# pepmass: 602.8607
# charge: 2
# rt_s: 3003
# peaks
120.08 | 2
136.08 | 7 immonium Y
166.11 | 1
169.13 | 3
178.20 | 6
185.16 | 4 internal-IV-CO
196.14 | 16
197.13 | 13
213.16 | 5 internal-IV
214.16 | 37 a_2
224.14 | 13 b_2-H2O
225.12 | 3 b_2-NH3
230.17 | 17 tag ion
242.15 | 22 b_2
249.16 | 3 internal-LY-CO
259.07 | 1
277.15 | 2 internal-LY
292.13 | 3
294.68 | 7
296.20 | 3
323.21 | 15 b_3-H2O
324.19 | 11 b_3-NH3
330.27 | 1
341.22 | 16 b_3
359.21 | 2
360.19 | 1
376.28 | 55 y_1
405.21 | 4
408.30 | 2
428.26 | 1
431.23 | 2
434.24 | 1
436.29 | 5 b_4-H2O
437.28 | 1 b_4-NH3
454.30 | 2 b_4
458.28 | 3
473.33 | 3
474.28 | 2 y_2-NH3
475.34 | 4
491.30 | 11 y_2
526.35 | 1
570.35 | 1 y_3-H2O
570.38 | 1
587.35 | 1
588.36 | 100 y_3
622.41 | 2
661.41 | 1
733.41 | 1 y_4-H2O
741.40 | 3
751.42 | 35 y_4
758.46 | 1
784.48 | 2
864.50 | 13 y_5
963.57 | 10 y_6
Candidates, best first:
* QIVLYPDK[TMT6plex] [0.99]
Precursor mass error: +0.2 ppm
Matched intensity: 81%
Cleavages seen: 6 of 7
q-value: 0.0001
Protein: Apolipoprotein B-100 (Apob, E9Q414)
Neutral mass: 1203.707 Da
Stretches of unproven order: Q1-I2

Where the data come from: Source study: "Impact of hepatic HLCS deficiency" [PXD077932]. The sample analysed here came from Mus musculus. Recorded for this sample: run type: fraction series; material: liver; genotype: Hlcs floxed; time: 24 h fasted; tmt mix: eGFP-injected control and iCre-injected Hlcs liver knockout; fraction: 15. The peptides result from digestion with trypsin. Fragment spectra were generated by HCD and measured on Orbitrap Fusion Lumos.